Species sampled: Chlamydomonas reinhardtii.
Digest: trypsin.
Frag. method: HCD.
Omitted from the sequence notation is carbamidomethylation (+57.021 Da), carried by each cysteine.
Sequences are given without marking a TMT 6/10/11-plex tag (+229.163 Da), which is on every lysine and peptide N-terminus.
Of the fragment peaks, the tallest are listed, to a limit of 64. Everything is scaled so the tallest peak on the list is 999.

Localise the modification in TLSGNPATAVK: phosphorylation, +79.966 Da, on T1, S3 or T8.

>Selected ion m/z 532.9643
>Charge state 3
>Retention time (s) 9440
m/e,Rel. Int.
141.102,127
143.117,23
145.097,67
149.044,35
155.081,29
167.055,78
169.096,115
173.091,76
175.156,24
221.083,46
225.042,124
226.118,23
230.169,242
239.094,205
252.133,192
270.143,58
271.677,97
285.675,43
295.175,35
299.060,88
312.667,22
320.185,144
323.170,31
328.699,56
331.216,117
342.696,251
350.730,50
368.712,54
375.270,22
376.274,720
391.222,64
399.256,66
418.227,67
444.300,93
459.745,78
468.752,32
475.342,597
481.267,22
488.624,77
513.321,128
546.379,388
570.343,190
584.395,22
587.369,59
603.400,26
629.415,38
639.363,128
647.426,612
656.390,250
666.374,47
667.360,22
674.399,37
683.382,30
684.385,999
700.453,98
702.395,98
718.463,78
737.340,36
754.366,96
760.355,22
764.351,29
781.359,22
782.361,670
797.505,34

Supporting ion data: b1 at 331.216 and b2 at 444.300. Fit: S3, not T1. Ion evidence (y4 at 647.426, y5 at 718.463 and b5 at 782.361) fits S3, not T8. Site assignment: S3 (TLS[+79.9663]GNPATAVK).

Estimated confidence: 99%
Fragment matches: 376.274 [y1]; 475.342 [y2]; 546.379 [y3]; 647.426 [y4]; 718.463 [y5]; 331.216 [b1]; 444.300 [b2]; 782.361 [b5]; 629.415 [y4-18]; 700.453 [y5-18]; 350.730 [y5-18(2+)]; 797.505 [y6-18]; 399.256 [y6-18(2+)]; 513.321 [b3-98]; 570.343 [b4-98]; 684.385 [b5-98]; 764.351 [b5-18]; 754.366 [a5]; 141.102 [PA-28 internal]; 145.097 [AT-28 internal]; 155.081 [AT-18 internal]; 169.096 [PA internal]; 173.091 [AT internal]; 252.133 [PAT-18 internal]; 270.143 [PAT internal]; 230.169 [intact tag]